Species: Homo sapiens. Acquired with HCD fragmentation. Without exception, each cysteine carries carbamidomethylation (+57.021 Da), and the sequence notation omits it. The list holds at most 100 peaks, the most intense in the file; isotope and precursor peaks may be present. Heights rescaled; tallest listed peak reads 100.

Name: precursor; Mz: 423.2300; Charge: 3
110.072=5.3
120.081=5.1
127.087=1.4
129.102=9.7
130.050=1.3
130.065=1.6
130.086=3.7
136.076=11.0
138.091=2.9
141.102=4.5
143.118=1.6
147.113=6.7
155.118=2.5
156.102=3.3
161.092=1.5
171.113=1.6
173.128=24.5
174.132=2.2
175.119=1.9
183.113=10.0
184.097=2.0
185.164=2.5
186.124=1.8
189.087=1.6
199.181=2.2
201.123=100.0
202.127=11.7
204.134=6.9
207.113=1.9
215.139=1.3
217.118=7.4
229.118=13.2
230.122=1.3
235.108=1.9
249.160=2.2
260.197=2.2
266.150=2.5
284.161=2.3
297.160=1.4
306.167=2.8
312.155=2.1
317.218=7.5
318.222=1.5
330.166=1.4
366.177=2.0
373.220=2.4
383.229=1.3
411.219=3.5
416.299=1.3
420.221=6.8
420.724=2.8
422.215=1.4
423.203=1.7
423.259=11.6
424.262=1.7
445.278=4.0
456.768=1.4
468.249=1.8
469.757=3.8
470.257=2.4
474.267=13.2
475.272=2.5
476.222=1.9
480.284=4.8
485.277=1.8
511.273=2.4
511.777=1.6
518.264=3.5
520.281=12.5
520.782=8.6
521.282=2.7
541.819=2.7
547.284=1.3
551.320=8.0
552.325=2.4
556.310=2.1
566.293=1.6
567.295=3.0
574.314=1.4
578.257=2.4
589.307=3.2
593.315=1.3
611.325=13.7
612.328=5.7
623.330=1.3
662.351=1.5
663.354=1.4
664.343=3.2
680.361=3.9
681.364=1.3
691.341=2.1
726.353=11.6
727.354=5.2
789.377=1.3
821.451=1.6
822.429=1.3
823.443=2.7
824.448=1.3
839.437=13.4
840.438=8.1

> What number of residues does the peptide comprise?
Residues: 11.

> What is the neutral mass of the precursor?
1266.668 Da; that is (m/z − 1.00728) times 3.

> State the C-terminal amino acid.
T (threonine).

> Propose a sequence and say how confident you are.
DLTVLDHTRPT
Reliability: probable, 90%

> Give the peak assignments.
| m/z | ion |
|---|---|
| 217.118 | y2 |
| 373.220 | y3 |
| 474.267 | y4 |
| 611.325 | y5 |
| 306.167 | y5++ |
| 726.353 | y6 |
| 839.437 | y7 |
| 420.221 | y7++ |
| 469.757 | y8++ |
| 520.281 | y9++ |
| 229.118 | b2 |
| 330.166 | b3 |
| 593.315 | y5-H2O |
| 297.160 | y5-H2O++ |
| 511.273 | y9-H2O++ |
| 312.155 | b3-H2O |
| 411.219 | b4-H2O |
| 566.293 | b10-NH3++ |
| 201.123 | a2 |
| 215.139 | LT internal |
| 366.177 | LDH internal |
| 110.072 | Imm-H |
| 202.127 | a2 isotope |
| 230.122 | b2 isotope |
| 420.724 | y7++ isotope |
| 470.257 | y8++ isotope |
| 475.272 | y4 isotope |
| 511.777 | y9-H2O++ isotope |
| 520.782 | y9++ isotope |
| 521.282 | y9++ 2nd isotope |
| 612.328 | y5 isotope |
| 727.354 | y6 isotope |
| 840.438 | y7 isotope |

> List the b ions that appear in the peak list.
b2 and b3.

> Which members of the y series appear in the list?
y2, y3, y4, y5, y6, y7, y8 and y9.

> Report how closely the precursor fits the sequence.
From the calculated m/z, 423.2262, an error of +8.9 ppm follows.